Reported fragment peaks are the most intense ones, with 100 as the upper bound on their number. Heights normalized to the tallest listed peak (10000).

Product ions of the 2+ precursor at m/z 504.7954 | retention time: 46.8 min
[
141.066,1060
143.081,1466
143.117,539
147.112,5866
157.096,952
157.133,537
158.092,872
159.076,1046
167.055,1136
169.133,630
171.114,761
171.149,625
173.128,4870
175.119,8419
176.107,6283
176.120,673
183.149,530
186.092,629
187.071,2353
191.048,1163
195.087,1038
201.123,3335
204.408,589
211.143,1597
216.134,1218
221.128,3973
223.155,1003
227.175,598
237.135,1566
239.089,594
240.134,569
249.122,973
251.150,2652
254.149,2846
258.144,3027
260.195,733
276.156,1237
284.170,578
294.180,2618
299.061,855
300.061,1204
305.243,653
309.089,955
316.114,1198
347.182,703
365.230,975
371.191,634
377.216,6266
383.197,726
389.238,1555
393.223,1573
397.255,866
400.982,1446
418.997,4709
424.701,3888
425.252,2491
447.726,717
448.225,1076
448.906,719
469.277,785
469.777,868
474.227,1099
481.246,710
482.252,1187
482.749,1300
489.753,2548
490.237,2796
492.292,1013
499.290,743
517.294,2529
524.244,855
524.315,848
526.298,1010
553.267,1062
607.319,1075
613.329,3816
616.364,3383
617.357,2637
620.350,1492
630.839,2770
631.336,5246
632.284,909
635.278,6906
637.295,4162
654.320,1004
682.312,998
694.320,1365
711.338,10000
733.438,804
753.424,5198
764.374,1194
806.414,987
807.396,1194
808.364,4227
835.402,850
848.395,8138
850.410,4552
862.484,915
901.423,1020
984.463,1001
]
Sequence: AALHVQLEK, 99%
Mods: none | Precursor error: -0.1 ppm | Backbone bonds with an ion: 8 of 8 | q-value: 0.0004 | From protein: RB1-inducible coiled-coil protein 1 (Rb1cc1, D3ZHK4) | Position in protein: 791-799 | Taxon: Rattus norvegicus | Measured neutral mass: 1007.576 Da
Fragment matches: 147.112 y1, 276.156 y2, 389.238 y3, 517.294 y4, 616.364 y5, 753.424 y6, 377.216 y6^2, 469.277 y8^2, 143.081 b2, 393.223 b4, 492.292 b5, 620.350 b6, 733.438 b7, 862.484 b8, 258.144 y2-H2O, 499.290 y4-H2O, 365.230 a4, 371.191 QLE internal, 469.777 y8^2 isotope

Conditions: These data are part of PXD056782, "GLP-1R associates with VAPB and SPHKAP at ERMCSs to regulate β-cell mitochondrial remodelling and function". The origin of the sample is Rattus norvegicus. Experimental condition: material: beta cell line (insulinoma cells); extract: anti-FLAG co-immunoprecipitate, on-bead tryptic digest. Proteins were digested with trypsin. MS/MS on Q Exactive, fragmentation by HCD.